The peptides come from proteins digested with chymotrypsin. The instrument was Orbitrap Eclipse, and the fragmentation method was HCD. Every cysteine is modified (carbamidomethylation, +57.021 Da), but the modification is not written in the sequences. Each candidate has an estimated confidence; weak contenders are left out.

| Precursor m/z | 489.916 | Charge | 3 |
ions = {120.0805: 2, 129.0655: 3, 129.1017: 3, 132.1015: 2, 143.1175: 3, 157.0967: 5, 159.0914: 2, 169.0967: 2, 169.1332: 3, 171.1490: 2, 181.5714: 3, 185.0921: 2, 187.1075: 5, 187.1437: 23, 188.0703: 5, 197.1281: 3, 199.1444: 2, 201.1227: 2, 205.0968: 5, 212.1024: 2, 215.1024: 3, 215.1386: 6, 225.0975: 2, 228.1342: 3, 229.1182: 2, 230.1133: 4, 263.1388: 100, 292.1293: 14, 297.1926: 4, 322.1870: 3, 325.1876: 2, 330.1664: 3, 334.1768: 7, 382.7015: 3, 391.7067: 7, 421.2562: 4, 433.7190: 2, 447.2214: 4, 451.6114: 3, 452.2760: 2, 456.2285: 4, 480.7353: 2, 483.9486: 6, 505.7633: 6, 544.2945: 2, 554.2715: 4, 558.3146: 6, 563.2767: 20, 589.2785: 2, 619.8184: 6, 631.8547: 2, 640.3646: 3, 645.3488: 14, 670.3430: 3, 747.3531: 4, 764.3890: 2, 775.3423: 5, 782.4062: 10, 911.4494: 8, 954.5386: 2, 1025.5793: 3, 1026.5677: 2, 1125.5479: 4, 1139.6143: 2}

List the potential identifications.
GATIDVEHSHVRF (confidence 99%)

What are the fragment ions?
120.0805 imm F, 129.0655 b2, 212.1024 b3-H2O, 230.1133 b3, 322.1870 y2, 325.1876 b4-H2O, 330.1664 int(TID), 382.7015 y6-H2O++, 391.7067 y6++, 421.2562 y3, 447.2214 y7-H2O++, 456.2285 y7++, 505.7633 y8++, 554.2715 y9-H2O++, 558.3146 y4, 563.2767 y9++, 619.8184 y10++, 645.3488 y5, 670.3430 y11++, 764.3890 y6-H2O, 782.4062 y6, 911.4494 y7, 1125.5479 y9

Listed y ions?
y2, y3, y4, y5, y6, y7, y8, y9, y10 and y11.

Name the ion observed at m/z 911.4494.
Identity of m/z 911.4494: y7 - the last 7 residues (EHSHVRF), charge 1+.

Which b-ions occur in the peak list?
b2 and b3.